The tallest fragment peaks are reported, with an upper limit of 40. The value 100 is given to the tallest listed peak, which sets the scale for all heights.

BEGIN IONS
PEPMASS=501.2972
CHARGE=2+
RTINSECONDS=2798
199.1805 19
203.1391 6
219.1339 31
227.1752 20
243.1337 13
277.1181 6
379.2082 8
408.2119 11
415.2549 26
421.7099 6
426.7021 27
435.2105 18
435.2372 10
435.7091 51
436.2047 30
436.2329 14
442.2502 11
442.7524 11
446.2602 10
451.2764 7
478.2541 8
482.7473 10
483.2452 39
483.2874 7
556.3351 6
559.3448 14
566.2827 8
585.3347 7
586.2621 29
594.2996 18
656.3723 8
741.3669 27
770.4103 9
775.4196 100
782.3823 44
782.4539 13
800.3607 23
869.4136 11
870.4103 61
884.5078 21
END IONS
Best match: ILSEIKEAV, probable, 85% or IISELVQTV, unlikely, 10%
More than one sequence is compatible with the scan.
Mods: none
Error: -0.6 ppm
Residues whose order the peaks leave open: S3-E4, K6-A8
Fragment matches, assuming the first: 775.4196 y7; 884.5078 b8; 227.1752 b2; 199.1805 a2; 559.3448 y5; 446.2602 y4; 379.2082 y7-H2O 2+; 556.3351 b5
Another precursor seems to contribute: GHIQGTFEL [z=2] - 408.2119 y3; 436.2329 b4; 566.2827 y5; 594.2996 b6; 741.3669 b7; 870.4103 b8

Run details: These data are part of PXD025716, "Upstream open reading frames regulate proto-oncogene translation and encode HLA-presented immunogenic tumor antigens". Biological source: Homo sapiens. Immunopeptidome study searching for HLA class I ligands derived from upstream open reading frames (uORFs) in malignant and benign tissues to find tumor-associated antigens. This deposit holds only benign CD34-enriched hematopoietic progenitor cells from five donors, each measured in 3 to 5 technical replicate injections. Experimental condition: material: CD34-enriched hematopoietic progenitor cells from mobilized blood; clinical group: benign (no hematological malignancy); extract: HLA class I peptides (W6/32 immunoaffinity); method: nano-LC-MS/MS, Orbitrap Fusion Lumos, CID, positive. Sample preparation did not include digestion with a protease. Ion dissociation was performed by CID.